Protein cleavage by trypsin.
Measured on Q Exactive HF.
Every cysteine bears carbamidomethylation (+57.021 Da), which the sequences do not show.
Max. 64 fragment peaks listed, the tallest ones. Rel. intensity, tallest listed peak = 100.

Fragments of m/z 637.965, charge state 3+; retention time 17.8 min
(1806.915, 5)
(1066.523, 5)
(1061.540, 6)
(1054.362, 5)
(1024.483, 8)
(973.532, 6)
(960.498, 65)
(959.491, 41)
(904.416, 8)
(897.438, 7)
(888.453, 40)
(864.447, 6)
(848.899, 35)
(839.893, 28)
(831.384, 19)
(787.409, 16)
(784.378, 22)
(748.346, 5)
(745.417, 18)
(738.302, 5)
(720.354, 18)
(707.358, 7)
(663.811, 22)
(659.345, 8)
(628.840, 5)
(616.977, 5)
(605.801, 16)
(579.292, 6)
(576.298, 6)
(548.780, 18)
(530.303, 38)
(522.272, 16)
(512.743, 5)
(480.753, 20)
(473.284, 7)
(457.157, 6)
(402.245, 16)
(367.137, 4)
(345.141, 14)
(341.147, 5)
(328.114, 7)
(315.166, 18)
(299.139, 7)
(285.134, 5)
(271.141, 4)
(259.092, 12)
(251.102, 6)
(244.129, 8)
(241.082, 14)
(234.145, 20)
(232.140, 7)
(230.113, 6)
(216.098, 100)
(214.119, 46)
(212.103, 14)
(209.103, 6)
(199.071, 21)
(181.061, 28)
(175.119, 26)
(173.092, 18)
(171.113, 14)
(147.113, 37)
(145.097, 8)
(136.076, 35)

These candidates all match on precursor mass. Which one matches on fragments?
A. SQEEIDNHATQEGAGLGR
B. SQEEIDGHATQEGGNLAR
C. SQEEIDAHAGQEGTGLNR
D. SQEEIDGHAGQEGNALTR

SQEEIDNHATQEGAGLGR, candidate A. b and y ion matches: 15 for A, 8 for B, 7 for C and 7 for D.

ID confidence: 0.99
Ion assignments:
145.097 internal AT-CO
171.113 internal GL
173.092 internal AT
175.119 y1
199.071 b2-NH3
209.103 internal HA
212.103 internal TQ-H2O
216.098 b2
230.113 internal TQ
232.140 y2
241.082 internal EE-H2O
259.092 internal EE
328.114 b3-NH3
345.141 b3
367.137 internal DNH
402.245 y4
457.157 b4-NH3
473.284 y5
530.303 y6
548.780 y11++
605.801 y12++
659.345 y7
784.378 y15++
787.409 y8
839.893 y16-H2O++
848.899 y16++
888.453 y9
904.416 y17-NH3++
959.491 y10